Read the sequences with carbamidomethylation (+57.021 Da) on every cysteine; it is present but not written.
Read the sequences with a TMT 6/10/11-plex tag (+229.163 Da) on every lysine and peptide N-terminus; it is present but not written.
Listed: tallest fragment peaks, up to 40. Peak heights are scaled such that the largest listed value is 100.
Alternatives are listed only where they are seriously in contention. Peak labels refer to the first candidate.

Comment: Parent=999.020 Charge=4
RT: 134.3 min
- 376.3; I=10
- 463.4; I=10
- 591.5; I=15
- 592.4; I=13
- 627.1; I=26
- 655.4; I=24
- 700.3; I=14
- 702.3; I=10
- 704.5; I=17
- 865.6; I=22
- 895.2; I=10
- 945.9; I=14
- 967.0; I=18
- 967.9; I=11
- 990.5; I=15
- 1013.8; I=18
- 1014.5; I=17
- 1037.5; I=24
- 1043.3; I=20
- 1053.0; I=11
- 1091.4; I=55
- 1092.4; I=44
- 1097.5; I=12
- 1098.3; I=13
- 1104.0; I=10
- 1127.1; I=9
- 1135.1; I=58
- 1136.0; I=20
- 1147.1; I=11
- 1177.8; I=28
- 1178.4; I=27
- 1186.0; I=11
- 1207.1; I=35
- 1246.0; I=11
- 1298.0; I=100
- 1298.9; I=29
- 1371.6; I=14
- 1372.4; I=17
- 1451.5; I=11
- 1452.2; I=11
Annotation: y1 = 376.3, y2 = 463.4, y3 = 591.5, b9++ = 627.1, y15+++ = 702.3, y4 = 704.5, y19+++ = 865.6, b13++ = 895.2, b14++ = 945.9, b22+++ = 990.5, y15++ = 1053.0, b25-H2O+++ = 1091.4, b25+++ = 1097.5, b26+++ = 1135.1, b27+++ = 1177.8, b18++ = 1246.0, y19++ = 1298.0, y20++ = 1371.6, y21++ = 1451.5
Proposed sequence: ITHSPLTICFPEYTGAN[Deamidated]KYDEAASYIQSK
Est. probability: 0.55
Could also be: ITHSPLTICFPEYTGANKYDEAASYIQ[Deamidated]SK [0.05]
Localization is not certain.
Precursor neutral mass: 3992.051 Da

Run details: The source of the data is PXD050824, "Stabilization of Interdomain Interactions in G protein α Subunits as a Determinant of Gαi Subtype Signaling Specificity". The biological source of the sample is Homo sapiens. The protease here was trypsin. Instrument: Orbitrap Fusion (fragmentation by CID). Fragment m/z values are accurate only to about 0.5.